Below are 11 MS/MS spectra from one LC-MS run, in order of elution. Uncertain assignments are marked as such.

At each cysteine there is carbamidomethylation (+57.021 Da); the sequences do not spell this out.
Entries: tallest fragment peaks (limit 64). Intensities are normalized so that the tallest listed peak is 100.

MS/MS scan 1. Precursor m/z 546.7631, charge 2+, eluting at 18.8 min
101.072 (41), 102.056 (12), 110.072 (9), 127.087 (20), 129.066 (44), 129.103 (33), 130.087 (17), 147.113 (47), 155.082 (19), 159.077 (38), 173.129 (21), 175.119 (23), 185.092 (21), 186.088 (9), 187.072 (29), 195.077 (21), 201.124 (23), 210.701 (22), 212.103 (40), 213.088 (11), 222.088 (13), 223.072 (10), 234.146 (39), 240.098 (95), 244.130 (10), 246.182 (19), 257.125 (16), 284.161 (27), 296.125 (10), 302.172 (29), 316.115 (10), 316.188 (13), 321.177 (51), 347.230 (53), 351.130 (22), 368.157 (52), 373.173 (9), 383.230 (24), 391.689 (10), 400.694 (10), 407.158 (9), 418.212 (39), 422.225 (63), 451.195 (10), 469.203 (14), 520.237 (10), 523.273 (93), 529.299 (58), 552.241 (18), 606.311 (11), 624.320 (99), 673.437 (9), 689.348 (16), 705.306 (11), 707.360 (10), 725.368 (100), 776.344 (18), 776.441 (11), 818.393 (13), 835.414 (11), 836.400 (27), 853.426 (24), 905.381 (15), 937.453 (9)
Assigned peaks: {"y7": 725.37, "y6": 624.32, "b2": 240.10, "y5": 523.27, "y4": 422.23, "b3": 368.16, "y3": 321.18, "y1": 147.11, "Imm-Q": 101.07, "a2": 212.10, "y2": 234.15, "y8-18^2": 418.21, "y1-18": 129.10, "y8-17": 836.40, "y8": 853.43, "b3-17": 351.13, "b5-18": 552.24, "y1-17": 130.09, "internal QQ": 257.13, "b4": 469.20, "b2-18": 222.09, "y6-18": 606.31, "y8-18": 835.41, "b4-18": 451.20, "y7-18": 707.36, "b2-17": 223.07}
Plausible peptides:
- [Gln->pyro-Glu]-QQQTTTTSSK - 99%
Chemical formula: C43H73N13O20; Taxon: Homo sapiens; Precursor neutral mass: 1091.512 Da

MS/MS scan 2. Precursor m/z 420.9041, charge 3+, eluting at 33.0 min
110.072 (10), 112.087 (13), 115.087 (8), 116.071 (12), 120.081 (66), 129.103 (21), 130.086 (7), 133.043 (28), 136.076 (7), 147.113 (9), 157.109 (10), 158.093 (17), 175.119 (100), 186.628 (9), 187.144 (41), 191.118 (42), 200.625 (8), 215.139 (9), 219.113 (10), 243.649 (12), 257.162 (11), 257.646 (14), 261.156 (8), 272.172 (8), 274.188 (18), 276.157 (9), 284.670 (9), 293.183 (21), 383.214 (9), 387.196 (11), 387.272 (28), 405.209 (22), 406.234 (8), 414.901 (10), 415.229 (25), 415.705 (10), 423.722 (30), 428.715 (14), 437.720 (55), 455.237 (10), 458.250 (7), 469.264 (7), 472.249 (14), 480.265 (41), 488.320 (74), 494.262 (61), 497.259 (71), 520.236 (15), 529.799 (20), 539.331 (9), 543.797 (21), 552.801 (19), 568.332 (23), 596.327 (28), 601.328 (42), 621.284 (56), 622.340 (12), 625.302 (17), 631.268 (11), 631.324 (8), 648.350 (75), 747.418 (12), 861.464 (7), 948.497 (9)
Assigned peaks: {"y1": 175.12, "y5": 648.35, "y4": 488.32, "b4-17": 497.26, "b8^2": 494.26, "b7^2": 437.72, "internal TL-28": 187.14, "Imm-C(cam)": 133.04, "b5-17": 596.33, "y3": 387.27, "precursor-17^3": 415.23, "b9^2": 543.80, "y9^2": 552.80, "y2": 274.19, "y1-17": 158.09, "b7-18^2": 428.72, "b4^2": 257.65, "Imm-R-17": 112.09, "y6": 747.42, "y2-17": 257.16, "b6^2": 387.20, "b2^2": 157.11, "precursor-18^3": 414.90, "b3-17": 383.21, "y8": 948.50, "internal TL": 215.14, "y5-17": 631.32, "b3^2": 200.63, "y7": 861.46}
Plausible peptides:
- RRSNVCTLVR - 99%
Chemical formula: C50H93N21O15S; Taxon: Homo sapiens; Precursor neutral mass: 1259.690 Da

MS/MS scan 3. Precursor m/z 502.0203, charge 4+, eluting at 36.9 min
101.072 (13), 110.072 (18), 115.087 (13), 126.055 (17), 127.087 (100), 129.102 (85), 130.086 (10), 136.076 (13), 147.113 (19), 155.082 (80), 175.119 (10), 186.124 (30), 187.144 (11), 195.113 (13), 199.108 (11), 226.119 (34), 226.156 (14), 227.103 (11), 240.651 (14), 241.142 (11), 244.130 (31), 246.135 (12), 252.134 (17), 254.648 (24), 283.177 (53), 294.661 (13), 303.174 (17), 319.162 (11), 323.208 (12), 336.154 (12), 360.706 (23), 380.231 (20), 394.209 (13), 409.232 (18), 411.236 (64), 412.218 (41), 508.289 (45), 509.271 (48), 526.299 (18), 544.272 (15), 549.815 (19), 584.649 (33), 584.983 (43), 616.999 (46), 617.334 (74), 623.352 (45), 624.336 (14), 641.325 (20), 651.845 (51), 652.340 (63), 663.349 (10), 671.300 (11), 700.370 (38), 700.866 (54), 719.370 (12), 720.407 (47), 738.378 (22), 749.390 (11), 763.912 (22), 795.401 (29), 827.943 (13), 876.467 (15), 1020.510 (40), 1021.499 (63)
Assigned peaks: {"y1-18": 129.10, "b4": 411.24, "y13^2": 652.34, "y10": 1021.50, "y14^2": 700.87, "internal PGK": 283.18, "internal PGKPQ[Deamidated]": 509.27, "b5": 508.29, "internal GKPQ[Deamidated]": 412.22, "y2-18": 244.13, "y8": 795.40, "b5^2": 254.65, "y7": 738.38, "y6": 641.33, "internal PPGK": 380.23, "y1": 147.11, "internal GPP": 252.13, "b6^2": 303.17, "y5": 544.27, "b2": 226.16, "b4-17": 394.21, "Imm-Q": 101.07, "b6-17^2": 294.66, "b5-17^2": 246.14, "y3": 319.16, "y15^2": 749.39, "y1-17": 130.09}
Plausible peptides:
- KPQGPPPPGKPQ[Deamidated]GPPPQGDK - 90%
- KPQGPPPPGKPQGPPPQGDK with an M+1 precursor - 5%
A deamidated peptide is hard to tell from a heavier isotope of the unmodified one.
Chemical formula: C90H141N25O27; Precursor neutral mass: 2004.052 Da

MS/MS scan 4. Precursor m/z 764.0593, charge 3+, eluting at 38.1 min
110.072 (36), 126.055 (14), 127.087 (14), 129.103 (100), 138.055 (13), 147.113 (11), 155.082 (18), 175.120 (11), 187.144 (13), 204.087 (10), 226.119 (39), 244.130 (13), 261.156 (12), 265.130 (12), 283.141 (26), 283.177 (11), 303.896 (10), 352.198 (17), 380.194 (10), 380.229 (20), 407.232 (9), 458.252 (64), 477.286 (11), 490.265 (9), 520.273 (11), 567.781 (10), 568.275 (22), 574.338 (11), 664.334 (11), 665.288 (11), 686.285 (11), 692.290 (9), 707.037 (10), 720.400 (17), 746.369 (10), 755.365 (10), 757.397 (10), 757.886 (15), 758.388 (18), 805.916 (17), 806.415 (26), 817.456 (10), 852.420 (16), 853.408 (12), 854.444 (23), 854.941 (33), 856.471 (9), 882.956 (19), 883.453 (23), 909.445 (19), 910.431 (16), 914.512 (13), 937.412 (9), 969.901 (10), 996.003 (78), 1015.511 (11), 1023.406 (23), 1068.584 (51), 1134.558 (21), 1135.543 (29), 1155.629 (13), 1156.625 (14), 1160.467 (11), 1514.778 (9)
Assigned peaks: {"y1-18": 129.10, "y20^2": 996.00, "y17^2": 854.94, "y11": 1135.54, "b3-17": 283.14, "y16^2": 806.42, "y18^2": 883.45, "y11^2": 568.28, "internal PPGK": 380.23, "y9": 909.45, "precursor-17^3": 758.39, "y8": 852.42, "y15^2": 757.89, "b12 M+1": 1156.63, "b12": 1155.63, "y2-17": 244.13, "y2": 261.16, "y1": 147.11, "internal PGK": 283.18, "b21^2": 1015.51, "internal PPPGK": 477.29, "internal PPPPGK": 574.34, "y7": 755.37, "y21^3": 707.04, "b4-17": 380.19, "y15": 1514.78}
Plausible peptides:
- GNKPQGPPPPGKPQ[Deamidated]GPPPQGDNK - 80%
- GNKPQ[Deamidated]GPPPPGKPQGPPPQGDNK - 15%
Same sequence; the site is what is uncertain.
Taxon: Homo sapiens; Precursor neutral mass: 2289.156 Da

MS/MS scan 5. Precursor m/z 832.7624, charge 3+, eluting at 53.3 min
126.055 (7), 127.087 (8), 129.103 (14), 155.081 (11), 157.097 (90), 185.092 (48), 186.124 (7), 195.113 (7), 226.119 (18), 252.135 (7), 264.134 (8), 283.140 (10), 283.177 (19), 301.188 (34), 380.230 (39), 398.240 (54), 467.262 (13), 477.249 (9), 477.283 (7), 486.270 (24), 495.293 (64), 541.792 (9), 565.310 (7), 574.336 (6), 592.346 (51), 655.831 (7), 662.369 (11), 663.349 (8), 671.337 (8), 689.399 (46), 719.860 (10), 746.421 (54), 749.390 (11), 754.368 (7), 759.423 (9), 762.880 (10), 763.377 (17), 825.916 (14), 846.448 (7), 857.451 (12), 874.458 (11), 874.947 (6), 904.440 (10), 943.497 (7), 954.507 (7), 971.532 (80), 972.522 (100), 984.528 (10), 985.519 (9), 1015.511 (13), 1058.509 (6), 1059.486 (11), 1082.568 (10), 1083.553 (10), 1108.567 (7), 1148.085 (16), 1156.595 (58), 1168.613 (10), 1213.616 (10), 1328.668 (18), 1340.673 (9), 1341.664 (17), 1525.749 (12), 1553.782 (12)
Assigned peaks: {"a2": 157.10, "y10": 971.53, "y5": 495.29, "y24^2": 1156.60, "y8": 746.42, "y4": 398.24, "y6": 592.35, "b2": 185.09, "y7": 689.40, "y4-18": 380.23, "y3": 301.19, "y10^2": 486.27, "y3-18": 283.18, "y14": 1328.67, "internal PQ": 226.12, "b16^2": 763.38, "y24-17^2": 1148.09, "y17^2": 825.92, "y1-18": 129.10, "b5": 467.26, "y21^2": 1015.51, "b16": 1525.75, "y9-17": 857.45, "y16": 1553.78, "internal PG": 155.08, "b8": 749.39, "y11-17": 1083.55, "b12": 1168.61, "b19^2": 904.44, "internal PQG": 283.14, "internal PQGPP": 477.25, "b3-18": 264.13, "internal PG-28": 127.09, "b9": 846.45, "internal PPGKP": 477.28, "internal PP": 195.11, "internal PPG": 252.14, "b10": 943.50, "y10-17": 954.51, "y2-18": 186.12, "b16-18^2": 754.37, "internal PGKPQG": 565.31}
Plausible peptides:
- SPPGKPQGPPPQGGNQ[Deamidated]PQGPPPPPGK - 60%
- SPPGKPQGPPPQGGN[Deamidated]QPQGPPPPPGK - 40%
Same sequence; the site is what is uncertain.
Precursor neutral mass: 2495.265 Da

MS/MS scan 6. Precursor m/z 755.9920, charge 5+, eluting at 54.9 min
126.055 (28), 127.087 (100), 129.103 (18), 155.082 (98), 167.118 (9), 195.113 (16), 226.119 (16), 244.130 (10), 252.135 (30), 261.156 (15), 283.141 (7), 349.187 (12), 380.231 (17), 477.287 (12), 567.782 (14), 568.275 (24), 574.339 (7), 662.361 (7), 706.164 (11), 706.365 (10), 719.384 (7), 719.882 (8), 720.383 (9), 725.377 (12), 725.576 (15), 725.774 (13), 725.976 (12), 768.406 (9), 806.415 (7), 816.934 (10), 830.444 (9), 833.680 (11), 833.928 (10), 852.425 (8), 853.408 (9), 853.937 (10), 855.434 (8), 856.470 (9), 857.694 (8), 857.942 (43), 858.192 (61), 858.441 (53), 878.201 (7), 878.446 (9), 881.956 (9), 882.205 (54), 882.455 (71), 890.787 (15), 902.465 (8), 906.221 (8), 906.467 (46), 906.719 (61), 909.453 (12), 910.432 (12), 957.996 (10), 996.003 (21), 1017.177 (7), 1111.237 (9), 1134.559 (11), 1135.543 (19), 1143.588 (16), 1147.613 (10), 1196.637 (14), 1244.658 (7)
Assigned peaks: {"a2": 127.09, "b2": 155.08, "b3": 252.14, "y11^2": 568.28, "y20^2": 996.00, "y11": 1135.54, "y1-18": 129.10, "internal PPGK": 380.23, "y2": 261.16, "b4": 349.19, "y9": 910.43, "internal PPPGK": 477.29, "y2-17": 244.13, "y8": 853.41, "internal PPPPGK": 574.34, "internal PQG": 283.14, "y16^2": 806.42}
Plausible peptides:
- GPPPPPGKPQGPPPQGGNKPQGPPPPGKPQGPPPQ[Deamidated]GDNK - 30%
- GPPPPPGKPQGPPPQGGNKPQGPPPPGKPQ[Deamidated]GPPPQGDNK - 25%
- other - 45%
Same sequence; the site is what is uncertain.
Precursor neutral mass: 3774.924 Da

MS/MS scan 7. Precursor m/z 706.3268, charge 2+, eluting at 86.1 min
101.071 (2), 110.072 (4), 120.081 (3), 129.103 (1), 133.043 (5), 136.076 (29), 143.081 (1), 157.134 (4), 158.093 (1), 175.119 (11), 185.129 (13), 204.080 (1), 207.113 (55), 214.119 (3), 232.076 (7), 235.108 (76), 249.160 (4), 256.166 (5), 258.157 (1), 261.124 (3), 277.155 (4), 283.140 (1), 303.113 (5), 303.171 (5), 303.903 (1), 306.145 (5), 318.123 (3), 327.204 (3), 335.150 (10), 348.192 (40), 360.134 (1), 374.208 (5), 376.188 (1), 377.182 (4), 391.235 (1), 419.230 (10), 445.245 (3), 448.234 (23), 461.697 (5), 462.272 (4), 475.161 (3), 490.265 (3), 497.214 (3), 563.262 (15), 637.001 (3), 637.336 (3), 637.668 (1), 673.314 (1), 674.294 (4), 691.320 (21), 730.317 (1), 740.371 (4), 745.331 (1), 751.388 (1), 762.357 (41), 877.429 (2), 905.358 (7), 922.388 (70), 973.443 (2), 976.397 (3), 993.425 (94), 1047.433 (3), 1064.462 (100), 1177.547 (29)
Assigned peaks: {"y9": 1064.46, "y8": 993.43, "b2": 235.11, "y7": 922.39, "a2": 207.11, "y6": 762.36, "b3": 348.19, "y10": 1177.55, "Imm-Y": 136.08, "y3": 448.23, "y5": 691.32, "y4": 563.26, "internal LA": 185.13, "y1": 175.12, "y2": 335.15, "b4": 419.23, "internal AC": 232.08, "y7-17": 905.36, "internal AAC": 303.11, "Imm-C(cam)": 133.04, "y7^2": 461.70, "internal LAA": 256.17, "internal YL": 277.16, "internal LA-28": 157.13, "y5-17": 674.29, "internal YL-28": 249.16, "a5": 462.27, "b5": 490.27, "internal CAQD": 475.16, "y9-17": 1047.43, "y2-17": 318.12, "y8-17": 976.40, "y8^2": 497.21, "Imm-Q": 101.07, "y5-18": 673.31, "y6-17": 745.33, "y1-17": 158.09, "internal AC-28": 204.08, "a4": 391.24, "internal AA": 143.08, "internal CAQ": 360.13}
Plausible peptides:
- AYLAACAQDLCR - 99%
Chemical formula: C58H94N18O19S2; Taxon: Homo sapiens; Precursor neutral mass: 1410.639 Da

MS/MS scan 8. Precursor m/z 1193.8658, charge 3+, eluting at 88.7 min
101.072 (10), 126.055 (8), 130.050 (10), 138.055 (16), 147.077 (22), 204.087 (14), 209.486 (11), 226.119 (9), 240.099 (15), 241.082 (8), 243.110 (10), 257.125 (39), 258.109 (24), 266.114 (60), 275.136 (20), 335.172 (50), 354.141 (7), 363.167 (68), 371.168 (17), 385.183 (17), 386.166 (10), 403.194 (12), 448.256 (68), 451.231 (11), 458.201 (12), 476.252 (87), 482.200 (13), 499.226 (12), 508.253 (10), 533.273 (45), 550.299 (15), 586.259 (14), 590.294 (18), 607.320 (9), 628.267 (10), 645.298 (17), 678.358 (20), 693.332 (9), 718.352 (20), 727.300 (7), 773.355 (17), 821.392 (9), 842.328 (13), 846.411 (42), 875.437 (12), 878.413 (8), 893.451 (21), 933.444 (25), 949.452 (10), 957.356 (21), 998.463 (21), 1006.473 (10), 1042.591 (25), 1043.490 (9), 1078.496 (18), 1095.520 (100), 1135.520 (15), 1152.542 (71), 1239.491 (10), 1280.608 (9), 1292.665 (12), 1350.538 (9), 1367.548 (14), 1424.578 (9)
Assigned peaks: {"y10": 1095.52, "b5": 476.25, "y11": 1152.54, "b4": 363.17, "a5": 448.26, "b3": 266.11, "a4": 335.17, "b6": 533.27, "b9": 846.41, "y2-18": 257.13, "b10": 933.44, "y2-17": 258.11, "y1": 147.08, "y9": 998.46, "b8": 718.35, "y2": 275.14, "b7": 590.29, "y10-17": 1078.50, "internal GGQQ": 371.17, "y7": 773.36, "y6": 645.30, "y3-18": 385.18, "internal PPLGGQ": 550.30, "y11-17": 1135.52, "y3": 403.19, "internal PPQQ": 451.23, "internal NQ": 243.11, "y1-17": 130.05, "y6-17": 628.27, "y3-17": 386.17, "Imm-Q": 101.07, "internal PQQGP": 508.25, "y12": 1280.61, "internal QP": 226.12, "b11-18": 1043.49}
Plausible peptides:
- [Gln->pyro-Glu]-QGPPLGGQQSQPSAGDGNQDDGPQQGPPQQGGQQQQ - 90%
Chemical formula: C144H219N49O59; Precursor neutral mass: 3578.576 Da

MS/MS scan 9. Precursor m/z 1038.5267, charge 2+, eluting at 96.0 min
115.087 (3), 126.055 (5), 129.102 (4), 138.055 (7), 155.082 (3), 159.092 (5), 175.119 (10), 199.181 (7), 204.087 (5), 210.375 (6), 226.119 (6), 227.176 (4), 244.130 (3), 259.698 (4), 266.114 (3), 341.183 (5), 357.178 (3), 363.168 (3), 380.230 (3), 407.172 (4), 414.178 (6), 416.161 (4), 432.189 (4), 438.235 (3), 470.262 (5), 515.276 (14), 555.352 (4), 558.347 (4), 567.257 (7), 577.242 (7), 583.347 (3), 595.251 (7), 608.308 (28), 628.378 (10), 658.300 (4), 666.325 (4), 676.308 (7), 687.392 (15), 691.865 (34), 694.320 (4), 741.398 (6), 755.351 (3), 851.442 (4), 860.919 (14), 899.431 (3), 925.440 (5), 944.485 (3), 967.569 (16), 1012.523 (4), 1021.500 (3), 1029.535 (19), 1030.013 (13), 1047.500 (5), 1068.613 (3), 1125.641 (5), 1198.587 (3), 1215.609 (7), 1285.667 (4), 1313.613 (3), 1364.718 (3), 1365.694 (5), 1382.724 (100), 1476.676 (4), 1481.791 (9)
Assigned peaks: {"y13": 1382.72, "y13^2": 691.87, "y9": 967.57, "precursor-17^2": 1030.01, "y1": 175.12, "y6": 628.38, "y14": 1481.79, "b5-18": 577.24, "b5": 595.25, "b6-18": 676.31, "a5": 567.26, "b4-18": 414.18, "y14^2": 741.40, "y13-17": 1365.69, "Imm-W": 159.09, "y11": 1125.64, "internal WGY": 407.17, "b4": 432.19, "internal PCGT": 416.16, "b6": 694.32, "y16^2": 851.44, "y12": 1285.67, "a6": 666.33, "y10": 1068.61, "y17^2": 944.49, "y13-18": 1364.72}
Plausible peptides:
- TSWGYVPCGTPNKPSVAVR - 99%
Chemical formula: C92H142N26O27S; Taxon: Homo sapiens; Precursor neutral mass: 2075.039 Da

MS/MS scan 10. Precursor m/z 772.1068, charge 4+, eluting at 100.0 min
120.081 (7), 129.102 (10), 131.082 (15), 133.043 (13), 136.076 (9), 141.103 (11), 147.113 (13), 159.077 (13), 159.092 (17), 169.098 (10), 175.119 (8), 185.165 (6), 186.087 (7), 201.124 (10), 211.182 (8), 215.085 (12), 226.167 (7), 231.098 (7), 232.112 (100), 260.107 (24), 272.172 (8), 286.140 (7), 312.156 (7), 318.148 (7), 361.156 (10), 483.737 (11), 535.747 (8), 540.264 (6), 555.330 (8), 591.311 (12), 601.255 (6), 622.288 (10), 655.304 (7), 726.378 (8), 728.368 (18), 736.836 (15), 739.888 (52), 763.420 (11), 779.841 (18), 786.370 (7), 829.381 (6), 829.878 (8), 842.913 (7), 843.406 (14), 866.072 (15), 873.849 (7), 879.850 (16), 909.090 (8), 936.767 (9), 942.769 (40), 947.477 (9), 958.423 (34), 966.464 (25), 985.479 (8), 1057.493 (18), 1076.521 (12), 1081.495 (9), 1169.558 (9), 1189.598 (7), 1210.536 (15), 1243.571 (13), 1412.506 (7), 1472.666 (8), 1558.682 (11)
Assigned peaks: {"a2": 232.11, "y25^3": 942.77, "y8": 958.42, "b2": 260.11, "y9": 1057.49, "y13^2": 779.84, "y6": 728.37, "Imm-W": 159.09, "b11-18": 1210.54, "y23^3": 866.07, "y7": 843.41, "y10": 1243.57, "a1": 133.04, "y5": 591.31, "y13": 1558.68, "b3": 361.16, "y10^2": 622.29, "y2-18": 201.12, "y14^2 M+1": 829.88, "y24^3": 909.09, "internal VGE": 286.14, "internal TE": 231.10, "internal GQ": 186.09, "y14^2": 829.38}
Plausible peptides:
- CVTEGQGDRQPTVVGEEWVDDHSRETV - 90%
Chemical formula: C127H197N39O49S; Taxon: Homo sapiens; Precursor neutral mass: 3084.398 Da

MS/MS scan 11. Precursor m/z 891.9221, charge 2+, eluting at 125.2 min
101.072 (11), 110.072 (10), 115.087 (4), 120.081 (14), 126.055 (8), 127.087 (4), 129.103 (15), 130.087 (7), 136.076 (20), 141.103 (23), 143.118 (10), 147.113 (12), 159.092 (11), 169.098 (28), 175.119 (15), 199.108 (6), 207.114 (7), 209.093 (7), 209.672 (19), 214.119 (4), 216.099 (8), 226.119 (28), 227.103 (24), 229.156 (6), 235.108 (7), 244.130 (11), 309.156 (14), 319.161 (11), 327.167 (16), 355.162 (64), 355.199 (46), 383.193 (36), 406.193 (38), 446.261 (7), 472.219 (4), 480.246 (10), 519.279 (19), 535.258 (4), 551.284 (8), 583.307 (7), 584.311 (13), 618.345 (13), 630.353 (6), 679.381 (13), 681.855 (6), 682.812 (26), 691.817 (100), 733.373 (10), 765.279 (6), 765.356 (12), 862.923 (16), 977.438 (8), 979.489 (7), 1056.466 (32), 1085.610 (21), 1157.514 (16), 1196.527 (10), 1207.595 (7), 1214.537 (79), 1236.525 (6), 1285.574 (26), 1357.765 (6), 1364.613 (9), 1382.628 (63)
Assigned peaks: {"y13^2": 691.82, "y11": 1214.54, "y13": 1382.63, "y4": 406.19, "b4-18": 383.19, "y9": 1056.47, "internal PA": 169.10, "internal PAG": 226.12, "y13-18^2": 682.81, "y12": 1285.57, "internal PA-28": 141.10, "Imm-Y": 136.08, "y5": 519.28, "internal PAGT": 327.17, "y10": 1157.51, "y1-18": 129.10, "y6": 618.35, "y1": 147.11, "y3": 319.16, "y2-18": 244.13, "y11-18": 1196.53, "y7": 733.37, "b5-18": 480.25, "y13-18": 1364.61, "b6-18": 551.28, "y1-17": 130.09}
Plausible peptides:
- Q[Deamidated]TGLPAGTYCDVISGDK - 45%
- QTGLPAGTYCDVISGDK with an M+1 precursor - 40%
A deamidated peptide is hard to tell from a heavier isotope of the unmodified one.
Precursor neutral mass: 1781.830 Da

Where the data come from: The sample was prepared from Homo sapiens. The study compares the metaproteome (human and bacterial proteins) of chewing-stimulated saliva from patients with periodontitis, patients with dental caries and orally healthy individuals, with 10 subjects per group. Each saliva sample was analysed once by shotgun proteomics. Peptides were fragmented with HCD.